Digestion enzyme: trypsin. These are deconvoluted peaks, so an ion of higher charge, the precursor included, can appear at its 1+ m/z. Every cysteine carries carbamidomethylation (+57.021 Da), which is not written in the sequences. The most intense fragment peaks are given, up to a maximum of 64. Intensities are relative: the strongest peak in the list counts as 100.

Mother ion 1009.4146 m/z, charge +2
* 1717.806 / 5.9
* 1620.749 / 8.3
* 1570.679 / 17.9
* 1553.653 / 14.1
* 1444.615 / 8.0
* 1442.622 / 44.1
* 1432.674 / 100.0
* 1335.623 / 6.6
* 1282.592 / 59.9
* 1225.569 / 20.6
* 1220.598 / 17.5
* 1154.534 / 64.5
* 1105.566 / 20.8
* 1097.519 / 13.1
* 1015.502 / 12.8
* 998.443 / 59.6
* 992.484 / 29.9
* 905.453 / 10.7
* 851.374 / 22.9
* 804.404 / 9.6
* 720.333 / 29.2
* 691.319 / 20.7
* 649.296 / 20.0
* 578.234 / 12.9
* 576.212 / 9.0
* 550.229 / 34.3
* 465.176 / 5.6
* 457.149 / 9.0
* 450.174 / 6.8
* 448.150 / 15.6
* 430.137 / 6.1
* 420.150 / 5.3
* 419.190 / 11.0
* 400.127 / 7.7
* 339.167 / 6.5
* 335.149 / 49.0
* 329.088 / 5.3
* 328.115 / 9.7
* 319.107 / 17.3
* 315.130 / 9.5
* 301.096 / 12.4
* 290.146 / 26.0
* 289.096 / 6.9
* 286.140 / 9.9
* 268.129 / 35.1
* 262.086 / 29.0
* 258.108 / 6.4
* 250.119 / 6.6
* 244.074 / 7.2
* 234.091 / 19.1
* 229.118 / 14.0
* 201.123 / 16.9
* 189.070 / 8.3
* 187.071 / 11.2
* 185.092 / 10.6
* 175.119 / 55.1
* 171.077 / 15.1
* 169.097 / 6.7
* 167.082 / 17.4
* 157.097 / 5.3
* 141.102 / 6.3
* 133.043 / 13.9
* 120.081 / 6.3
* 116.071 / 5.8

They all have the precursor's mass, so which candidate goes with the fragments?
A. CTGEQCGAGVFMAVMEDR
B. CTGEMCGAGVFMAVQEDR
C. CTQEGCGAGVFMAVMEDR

Option: A; peptide: CTGEQCGAGVFMAVMEDR. Per candidate, the matched b and y ions number 18 for A, 8 for B and 15 for C.

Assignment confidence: firm
Explained peaks: y10 1154.534 | y12 1282.592 | y8 998.443 | y1 175.119 | y13 1442.622 | y4 550.229 | y6 720.333 | b2 262.086 | y2 290.146 | y7 851.374 | y11 1225.569 | y5 649.296 | a2 234.091 | y14 1570.679 | b3 319.107 | b4 448.150 | y14-NH3 1553.653 | a1 133.043 | y9 1097.519 | b3-H2O 301.096 | int(GE) 187.071 | y3 419.190 | int(GEQ) 315.130 | b5 576.212 | b2-H2O 244.074 | int(QC) 289.096 | int(EQ) 258.108 | Imm-F 120.081 | b4-H2O 430.137 | int(GV) 157.097